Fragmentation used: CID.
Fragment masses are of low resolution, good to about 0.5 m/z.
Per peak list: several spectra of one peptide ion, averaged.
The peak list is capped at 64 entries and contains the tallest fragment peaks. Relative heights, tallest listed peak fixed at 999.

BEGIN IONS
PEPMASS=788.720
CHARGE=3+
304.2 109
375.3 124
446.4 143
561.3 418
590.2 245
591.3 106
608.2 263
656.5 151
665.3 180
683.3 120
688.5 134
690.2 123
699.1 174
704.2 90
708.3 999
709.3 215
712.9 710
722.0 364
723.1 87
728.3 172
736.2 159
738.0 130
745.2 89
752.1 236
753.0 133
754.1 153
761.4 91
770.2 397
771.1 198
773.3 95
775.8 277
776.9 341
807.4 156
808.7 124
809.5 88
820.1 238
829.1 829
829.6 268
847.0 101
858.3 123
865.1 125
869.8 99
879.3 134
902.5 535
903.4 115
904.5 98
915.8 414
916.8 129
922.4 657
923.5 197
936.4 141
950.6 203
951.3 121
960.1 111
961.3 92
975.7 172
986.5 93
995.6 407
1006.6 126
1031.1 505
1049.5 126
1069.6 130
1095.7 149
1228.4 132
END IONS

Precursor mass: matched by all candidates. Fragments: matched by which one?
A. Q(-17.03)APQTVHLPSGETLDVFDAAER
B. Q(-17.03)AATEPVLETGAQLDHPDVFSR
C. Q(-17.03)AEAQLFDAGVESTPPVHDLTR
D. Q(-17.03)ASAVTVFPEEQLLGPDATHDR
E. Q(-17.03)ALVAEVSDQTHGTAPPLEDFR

Answer: A
b and y ions that find a matching peak: 21 for A, 3 for B, 4 for C, 1 for D and 1 for E.

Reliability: 99%
Marked peaks: 304.2: y2, 375.3: y3, 446.4: y4, 561.3: y5, 590.2: b6-H2O, 591.3: b6-H2O 13C, 608.2: b6, 656.5: b13-H2O^2, 665.3: b13^2, 708.3: y6, 709.3: y6 13C, 712.9: b14-H2O^2, 722.0: b14^2, 728.3: b7-NH3 or y20^3, 754.1: y14^2, 807.4: y7, 820.1: b16-H2O^2, 829.1: b16^2, 858.3: b8, 879.3: y16^2, 902.5: b17^2, 922.4: y8, 923.5: y8 13C, 960.1: b18^2, 995.6: b19^2, 1031.1: b20^2, 1095.7: b21^2, 1228.4: b12